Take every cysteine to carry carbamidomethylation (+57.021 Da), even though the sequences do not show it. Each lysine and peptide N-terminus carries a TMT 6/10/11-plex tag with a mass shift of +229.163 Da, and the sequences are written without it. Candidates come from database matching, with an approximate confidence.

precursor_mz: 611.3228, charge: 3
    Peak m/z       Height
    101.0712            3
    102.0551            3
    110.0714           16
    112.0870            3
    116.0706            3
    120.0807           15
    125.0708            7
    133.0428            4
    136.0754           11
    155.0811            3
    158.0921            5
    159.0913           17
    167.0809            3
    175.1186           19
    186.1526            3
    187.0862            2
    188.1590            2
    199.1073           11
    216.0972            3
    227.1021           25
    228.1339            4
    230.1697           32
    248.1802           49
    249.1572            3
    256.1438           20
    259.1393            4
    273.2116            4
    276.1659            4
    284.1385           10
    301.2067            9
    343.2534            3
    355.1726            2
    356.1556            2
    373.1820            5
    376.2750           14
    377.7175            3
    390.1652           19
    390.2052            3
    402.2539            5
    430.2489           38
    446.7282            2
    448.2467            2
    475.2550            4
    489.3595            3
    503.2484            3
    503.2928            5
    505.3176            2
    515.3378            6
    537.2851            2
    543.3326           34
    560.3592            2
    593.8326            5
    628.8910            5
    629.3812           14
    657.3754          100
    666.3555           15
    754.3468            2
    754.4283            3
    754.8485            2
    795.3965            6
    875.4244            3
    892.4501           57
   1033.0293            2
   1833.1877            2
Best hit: AELNPWPEYINTR (0.99)
PTMs: only the fixed ones
Elemental formula: C81[13C]4H127N20[15N]O24
Precursor mass error: -0.1 ppm
Protein match: Threonine--tRNA ligase 1, cytoplasmic (Tars1, Q9D0R2)
Protein positions: 44-56
Species: Mus musculus
Order not shown by the fragments: none
Assignments:
102.06  immonium E
112.09  immonium R-NH3
136.08  immonium Y
158.09  y1-NH3
159.09  immonium W
175.12  y1
199.11  int(PE-CO)
216.10  int(NT)
227.10  int(PE)
228.13  int(LN)
230.17  intact tag
256.14  int(PW-CO)
259.14  y2-NH3
273.21  a1
276.17  y2
284.14  int(PW)
301.21  b1
373.18  y3-NH3
390.17  int(PEY)
390.21  y3
402.25  a2
430.25  b2
446.73  y7^2
503.25  int(PEYI)
503.29  y4
515.34  a3
543.33  b3
629.38  a4
657.38  b4
666.36  y5
754.43  b5
795.40  y6
875.42  y7-NH3
892.45  y7

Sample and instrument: The analysed material came from Mus musculus. Lysis in urea, Lys-C/trypsin digestion, TMT10plex labelling, pooled, basic pH reverse-phase fractionation into 18 fractions, nanoLC-MS/MS on Q Exactive Plus, data-dependent acquisition. Recorded for this sample: material: primary lung fibroblasts; tmt channels: control, hypoosmotic, hyperosmotic, low temperature, high temperature (duplicates) mixed in one run. Protease used: trypsin. The fragments were produced by HCD.